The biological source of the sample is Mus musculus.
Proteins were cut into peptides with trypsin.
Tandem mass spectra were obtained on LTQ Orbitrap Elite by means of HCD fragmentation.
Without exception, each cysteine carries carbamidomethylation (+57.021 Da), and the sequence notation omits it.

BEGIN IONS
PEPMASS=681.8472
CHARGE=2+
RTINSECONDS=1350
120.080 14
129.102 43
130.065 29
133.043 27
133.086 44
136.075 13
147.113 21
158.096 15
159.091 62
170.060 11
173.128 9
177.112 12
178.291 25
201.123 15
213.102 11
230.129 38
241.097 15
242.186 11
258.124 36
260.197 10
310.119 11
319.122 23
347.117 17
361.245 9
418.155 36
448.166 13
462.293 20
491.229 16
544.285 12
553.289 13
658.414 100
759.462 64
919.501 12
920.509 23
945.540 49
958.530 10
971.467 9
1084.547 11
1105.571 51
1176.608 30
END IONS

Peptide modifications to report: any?
No, nothing to report.

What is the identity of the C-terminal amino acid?
Lysine, written K.

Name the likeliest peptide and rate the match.
WACWTPVTTIK (0.99)

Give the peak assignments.
147.113 = y1, 260.197 = y2, 361.245 = y3, 462.293 = y4, 658.414 = y6, 759.462 = y7, 945.540 = y8, 1105.571 = y9, 553.289 = y9²⁺, 1176.608 = y10, 258.124 = b2, 418.155 = b3, 129.102 = y1-H2O, 242.186 = y2-H2O, 544.285 = y9-H2O²⁺, 230.129 = a2, 173.128 = internal VT-CO, 201.123 = internal VT, 319.122 = internal CW-CO, 347.117 = internal CW, 448.166 = internal CWT, 133.043 = imm C(cam), 159.091 = imm W

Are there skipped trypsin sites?
Missed sites: 0.

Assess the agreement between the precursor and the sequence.
Expected m/z 681.8474; deviation -0.3 ppm.

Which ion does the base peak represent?
At m/z 658.414 the ion is y6, which denotes the last 6 residues (PVTTIK), charge 1+.